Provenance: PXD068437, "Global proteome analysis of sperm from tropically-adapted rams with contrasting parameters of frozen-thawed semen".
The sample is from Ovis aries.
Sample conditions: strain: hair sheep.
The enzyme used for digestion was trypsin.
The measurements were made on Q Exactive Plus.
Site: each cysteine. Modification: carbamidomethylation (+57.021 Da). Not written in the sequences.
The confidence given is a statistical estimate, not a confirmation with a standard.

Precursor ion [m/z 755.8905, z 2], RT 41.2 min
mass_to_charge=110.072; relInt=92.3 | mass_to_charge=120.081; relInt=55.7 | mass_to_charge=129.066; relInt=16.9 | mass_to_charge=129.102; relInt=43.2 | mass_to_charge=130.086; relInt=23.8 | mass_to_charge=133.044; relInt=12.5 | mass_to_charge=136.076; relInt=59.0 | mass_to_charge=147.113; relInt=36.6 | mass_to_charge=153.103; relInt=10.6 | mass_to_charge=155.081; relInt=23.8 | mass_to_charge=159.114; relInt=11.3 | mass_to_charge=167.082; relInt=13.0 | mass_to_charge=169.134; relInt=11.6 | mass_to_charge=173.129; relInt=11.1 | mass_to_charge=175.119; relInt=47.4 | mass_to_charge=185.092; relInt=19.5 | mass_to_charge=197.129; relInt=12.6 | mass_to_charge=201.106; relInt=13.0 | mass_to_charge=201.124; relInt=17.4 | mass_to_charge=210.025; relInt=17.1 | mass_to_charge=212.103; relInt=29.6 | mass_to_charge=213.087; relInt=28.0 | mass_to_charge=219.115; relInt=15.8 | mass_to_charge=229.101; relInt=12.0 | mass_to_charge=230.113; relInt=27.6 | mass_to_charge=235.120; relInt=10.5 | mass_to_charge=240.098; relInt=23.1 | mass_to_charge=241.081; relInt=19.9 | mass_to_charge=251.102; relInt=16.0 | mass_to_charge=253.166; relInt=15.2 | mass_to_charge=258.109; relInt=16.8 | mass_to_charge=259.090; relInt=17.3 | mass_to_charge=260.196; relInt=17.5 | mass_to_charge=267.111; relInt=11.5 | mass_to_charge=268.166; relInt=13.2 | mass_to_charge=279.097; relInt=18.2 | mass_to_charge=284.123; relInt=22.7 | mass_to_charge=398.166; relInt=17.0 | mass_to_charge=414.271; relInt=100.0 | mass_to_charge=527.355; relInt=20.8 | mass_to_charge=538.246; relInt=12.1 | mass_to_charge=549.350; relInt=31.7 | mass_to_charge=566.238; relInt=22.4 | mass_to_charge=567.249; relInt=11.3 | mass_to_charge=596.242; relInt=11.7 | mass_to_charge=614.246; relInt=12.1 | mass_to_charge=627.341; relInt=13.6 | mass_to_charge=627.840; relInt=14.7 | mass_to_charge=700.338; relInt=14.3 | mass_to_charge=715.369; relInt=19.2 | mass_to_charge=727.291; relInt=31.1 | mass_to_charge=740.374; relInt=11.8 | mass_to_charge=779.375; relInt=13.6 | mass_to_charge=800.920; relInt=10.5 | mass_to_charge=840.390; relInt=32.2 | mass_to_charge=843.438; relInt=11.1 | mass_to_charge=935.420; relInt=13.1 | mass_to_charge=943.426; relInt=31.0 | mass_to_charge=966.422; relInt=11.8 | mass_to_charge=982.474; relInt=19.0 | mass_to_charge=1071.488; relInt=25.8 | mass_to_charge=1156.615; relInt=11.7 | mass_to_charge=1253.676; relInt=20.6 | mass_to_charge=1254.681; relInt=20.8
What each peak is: y1 +K 147.113, y2 +L 260.196, y4 +PG 414.271, y5 +L 527.355, y11 1156.615, y12 +P 1253.676, y12 2+ 627.341, b2 +QE 258.109, y1-H2O 129.102, y1-NH3 130.086, b2-H2O 240.098, b2-NH3 241.081, b9-H2O 966.422, a2 230.113, int(LPG) 268.166, int(EPG) 284.123, int(PGEN) 398.166, y12 2+ M+1 627.840, y12 M+1 1254.681
ID: QEPGENSEILPGLK
Probability correct: 0.90
Runners-up: none close
PTMs: none
Precursor mass error: -0.7 ppm
Matched intensity: 33%
Bond coverage: 6 of 13
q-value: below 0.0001
Precursor neutral mass: 1509.766 Da
Order taken from the database: Q1-E2, G4-I9, P11-G12